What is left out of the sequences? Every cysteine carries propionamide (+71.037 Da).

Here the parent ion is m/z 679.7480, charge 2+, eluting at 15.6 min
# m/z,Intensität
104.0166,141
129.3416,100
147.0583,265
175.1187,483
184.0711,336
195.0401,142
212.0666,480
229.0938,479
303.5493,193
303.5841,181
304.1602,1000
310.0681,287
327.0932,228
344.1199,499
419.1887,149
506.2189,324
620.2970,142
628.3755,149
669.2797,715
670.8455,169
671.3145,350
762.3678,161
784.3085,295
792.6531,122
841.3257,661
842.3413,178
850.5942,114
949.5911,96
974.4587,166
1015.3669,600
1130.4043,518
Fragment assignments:
  175.1187 y(1) +R
  304.1602 y(2) +E
  419.1887 y(3) +D
  506.2189 y(4) +S
  669.2797 y(5) +Y
  784.3085 y(6) +D
  841.3257 y(7) +G
  1015.3669 y(8) +C
  1130.4043 y(9) +D
  229.0938 b(2) +NN
  344.1199 b(3) +D
  212.0666 b(2)-NH3
  327.0932 b(3)-NH3
Possible identities: {"NNDCGDYSDER": "99%"}
Share of listed intensity explained: 66%; Cleavages seen: 9 of 10; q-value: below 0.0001; From protein: Low-density lipoprotein receptor-related protein 2 (LRP2, F1N6H1); Residues: 3011-3021; Taxon: Bos taurus; Precursor neutral mass: 1357.481 Da; Stretches of unproven order: none

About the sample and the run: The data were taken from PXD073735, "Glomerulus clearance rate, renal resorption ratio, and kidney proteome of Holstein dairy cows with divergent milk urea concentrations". Taxon: Bos taurus. Sample conditions: strain: German Holstein; material: kidney cortex and medulla; medium: total mixed ration, 15% crude protein. Digestion was done with trypsin. Acquisition was done on Q Exactive HF.